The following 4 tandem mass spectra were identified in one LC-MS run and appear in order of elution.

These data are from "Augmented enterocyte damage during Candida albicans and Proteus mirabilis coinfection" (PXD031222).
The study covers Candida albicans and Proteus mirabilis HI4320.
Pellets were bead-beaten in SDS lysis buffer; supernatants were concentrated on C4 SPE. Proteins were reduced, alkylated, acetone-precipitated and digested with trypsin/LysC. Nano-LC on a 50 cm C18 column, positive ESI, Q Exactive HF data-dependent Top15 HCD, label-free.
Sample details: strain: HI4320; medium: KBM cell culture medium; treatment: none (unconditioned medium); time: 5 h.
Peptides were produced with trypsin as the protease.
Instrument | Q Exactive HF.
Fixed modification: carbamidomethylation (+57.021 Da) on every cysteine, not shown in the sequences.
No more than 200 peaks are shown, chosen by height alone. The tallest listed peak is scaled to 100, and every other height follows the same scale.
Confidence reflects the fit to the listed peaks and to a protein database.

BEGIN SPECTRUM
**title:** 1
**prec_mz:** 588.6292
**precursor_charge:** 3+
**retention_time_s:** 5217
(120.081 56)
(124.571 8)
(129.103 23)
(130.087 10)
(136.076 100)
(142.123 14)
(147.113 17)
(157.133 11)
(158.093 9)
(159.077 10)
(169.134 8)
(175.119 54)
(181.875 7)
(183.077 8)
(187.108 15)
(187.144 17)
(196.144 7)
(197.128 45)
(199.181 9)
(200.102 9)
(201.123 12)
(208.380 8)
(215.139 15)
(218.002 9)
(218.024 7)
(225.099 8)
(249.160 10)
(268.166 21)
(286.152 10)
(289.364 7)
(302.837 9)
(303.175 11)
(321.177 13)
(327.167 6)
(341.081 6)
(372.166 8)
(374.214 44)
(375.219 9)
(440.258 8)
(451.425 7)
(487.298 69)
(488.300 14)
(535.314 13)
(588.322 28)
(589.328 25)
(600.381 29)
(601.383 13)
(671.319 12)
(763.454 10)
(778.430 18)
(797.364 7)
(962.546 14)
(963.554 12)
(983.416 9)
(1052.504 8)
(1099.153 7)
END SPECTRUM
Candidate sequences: {"GEFSHLADGSYLIAQR": "probable"}
Identified fragments: immonium F 120.081; immonium Y 136.076; y1-NH3+ 158.093; a2+ 159.077; y1+ 175.119; int. AQ 200.102; int. SH 225.099; y2-NH3+ 286.152; y2+ 303.175; int. FSH 372.166; y3+ 374.214; y3+ 13C 375.219; y4+ 487.298; y4+ 13C 488.300; y5+ 600.381; y5+ 13C 601.383; b6+ 671.319; b10-H2O+ 983.416

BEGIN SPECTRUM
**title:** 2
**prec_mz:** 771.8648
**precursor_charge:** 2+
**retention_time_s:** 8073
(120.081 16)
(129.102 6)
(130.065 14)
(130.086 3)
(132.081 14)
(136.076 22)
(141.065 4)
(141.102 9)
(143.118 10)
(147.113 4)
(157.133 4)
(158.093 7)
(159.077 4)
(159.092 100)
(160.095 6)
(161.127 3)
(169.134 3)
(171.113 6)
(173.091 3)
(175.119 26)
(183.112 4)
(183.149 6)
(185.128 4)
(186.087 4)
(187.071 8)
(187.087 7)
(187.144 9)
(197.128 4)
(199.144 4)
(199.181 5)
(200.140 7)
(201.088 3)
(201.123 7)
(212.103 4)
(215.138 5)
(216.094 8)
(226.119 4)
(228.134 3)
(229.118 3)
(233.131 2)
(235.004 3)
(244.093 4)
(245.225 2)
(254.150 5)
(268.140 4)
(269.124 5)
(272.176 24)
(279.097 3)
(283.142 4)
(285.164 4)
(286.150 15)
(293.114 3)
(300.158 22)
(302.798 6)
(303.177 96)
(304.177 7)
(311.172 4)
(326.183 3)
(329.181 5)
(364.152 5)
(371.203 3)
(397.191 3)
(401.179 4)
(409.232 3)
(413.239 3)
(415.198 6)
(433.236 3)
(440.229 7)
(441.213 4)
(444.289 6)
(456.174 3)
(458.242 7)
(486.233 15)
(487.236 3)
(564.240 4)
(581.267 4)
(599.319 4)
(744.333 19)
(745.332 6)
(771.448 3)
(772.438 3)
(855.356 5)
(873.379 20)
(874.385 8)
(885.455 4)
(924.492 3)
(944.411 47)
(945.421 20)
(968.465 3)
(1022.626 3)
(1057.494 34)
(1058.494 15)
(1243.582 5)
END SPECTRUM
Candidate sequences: {"ADLWLAEYYDQR": "confident"}
Identified fragments: immonium Y 136.076; int. LA-CO 157.133; y1-NH3+ 158.093; a2+ 159.077; immonium W 159.092; immonium W 13C 160.095; int. AE-CO 173.091; y1+ 175.119; int. LA 185.128; b2+ 187.071; int. AE 201.088; int. DL-CO 201.123; int. DL 229.118; int. DQ 244.093; int. YD 279.097; y2-H2O+ 285.164; y2-NH3+ 286.150; int. EY 293.114; b3+ 300.158; y2+ 303.177; int. AEY 364.152; y3-NH3+ 401.179; int. DLW 415.198; int. EYY 456.174; a4+ 458.242; b4+ 486.233; b4+ 13C 487.236; y4-NH3+ 564.240; y4+ 581.267; b5+ 599.319; y5+ 744.333; y5+ 13C 745.332; y6-H2O+ 855.356; y6+ 873.379; y6+ 13C 874.385; y7+ 944.411; y7+ 13C 945.421; y8+ 1057.494; y8+ 13C 1058.494; y9+ 1243.582

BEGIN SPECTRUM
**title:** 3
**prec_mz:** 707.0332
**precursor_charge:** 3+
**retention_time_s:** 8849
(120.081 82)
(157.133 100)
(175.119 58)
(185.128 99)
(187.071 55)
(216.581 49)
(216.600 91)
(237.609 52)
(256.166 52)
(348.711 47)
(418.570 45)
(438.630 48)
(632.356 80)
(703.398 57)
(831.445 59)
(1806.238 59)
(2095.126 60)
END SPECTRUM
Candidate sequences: {"AIAFGEESPVTVSQAINVMR": "probable"}
Identified fragments: immonium F 120.081; a2+ 157.133; y1+ 175.119; b2+ 185.128; int. GE 187.071; b3+ 256.166; y5+ 632.356; y6+ 703.398; y7+ 831.445

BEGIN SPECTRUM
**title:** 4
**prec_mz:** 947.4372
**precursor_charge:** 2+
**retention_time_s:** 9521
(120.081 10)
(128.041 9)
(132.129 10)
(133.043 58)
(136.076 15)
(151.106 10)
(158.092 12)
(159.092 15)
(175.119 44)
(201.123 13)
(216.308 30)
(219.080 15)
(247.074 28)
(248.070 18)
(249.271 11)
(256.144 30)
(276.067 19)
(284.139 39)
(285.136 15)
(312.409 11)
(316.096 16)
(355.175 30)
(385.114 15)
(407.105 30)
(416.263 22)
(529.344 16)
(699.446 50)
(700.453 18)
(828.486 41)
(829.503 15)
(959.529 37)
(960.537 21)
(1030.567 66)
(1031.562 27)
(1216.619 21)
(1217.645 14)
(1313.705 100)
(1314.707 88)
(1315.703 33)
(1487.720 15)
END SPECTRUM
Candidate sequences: {"MDCSSPWAMEGLLQLR": "confident"}
Identified fragments: immonium C(cam) 133.043; y1-NH3+ 158.092; immonium W 159.092; y1+ 175.119; a2+ 219.080; b2+ 247.074; int. CS 248.070; int. PW-CO 256.144; int. PW 284.139; int. PWA 355.175; b3+ 407.105; y3+ 416.263; y4+ 529.344; y6+ 699.446; y6+ 13C 700.453; y7+ 828.486; y8+ 959.529; y8+ 13C 960.537; y9+ 1030.567; y9+ 13C 1031.562; y11+ 1313.705; y11+ 13C 1314.707; y11+ 13C2 1315.703